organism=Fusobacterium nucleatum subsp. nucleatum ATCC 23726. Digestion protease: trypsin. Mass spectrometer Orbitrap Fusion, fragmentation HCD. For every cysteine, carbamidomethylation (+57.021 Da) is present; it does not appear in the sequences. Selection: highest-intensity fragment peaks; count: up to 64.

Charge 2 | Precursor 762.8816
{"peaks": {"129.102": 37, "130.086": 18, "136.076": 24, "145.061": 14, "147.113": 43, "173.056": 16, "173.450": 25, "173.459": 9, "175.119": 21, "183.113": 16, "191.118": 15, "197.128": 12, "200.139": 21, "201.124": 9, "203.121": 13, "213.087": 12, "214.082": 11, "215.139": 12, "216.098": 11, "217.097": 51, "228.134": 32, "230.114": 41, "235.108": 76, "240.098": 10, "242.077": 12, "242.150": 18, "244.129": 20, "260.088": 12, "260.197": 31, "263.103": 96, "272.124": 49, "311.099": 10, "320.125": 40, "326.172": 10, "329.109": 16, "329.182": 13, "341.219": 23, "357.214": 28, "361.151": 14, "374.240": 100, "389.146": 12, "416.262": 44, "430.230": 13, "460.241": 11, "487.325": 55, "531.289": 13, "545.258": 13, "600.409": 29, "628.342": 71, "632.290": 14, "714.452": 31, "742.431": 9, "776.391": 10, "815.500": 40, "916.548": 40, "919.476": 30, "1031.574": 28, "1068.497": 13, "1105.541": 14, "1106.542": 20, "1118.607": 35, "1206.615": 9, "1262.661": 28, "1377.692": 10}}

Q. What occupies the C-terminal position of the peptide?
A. Residue: lysine (K).

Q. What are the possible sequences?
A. FDGSSDTTNLINLK (firm)

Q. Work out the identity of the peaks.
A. 374.240 = y3 | 263.103 = b2 | 235.108 = a2 | 487.325 = y4 | 147.113 = y1 | 320.125 = b3 | 815.500 = y7 | 916.548 = y8 | 129.102 = y1-H2O | 1118.607 = y10 | 228.134 = internal NL | 714.452 = y6 | 260.197 = y2 | 600.409 = y5 | 1031.574 = y9 | 1262.661 = y12 | 357.214 = y3-NH3 | 341.219 = internal NLI | 200.139 = internal NL-CO | 130.086 = y1-NH3 | 173.056 = internal DG | 145.061 = internal GS | 430.230 = internal TTNL | 329.182 = internal TNL | 389.146 = b4-H2O | 260.088 = internal DGS | 242.077 = internal DGS-H2O | 216.098 = internal TN | 1377.692 = y13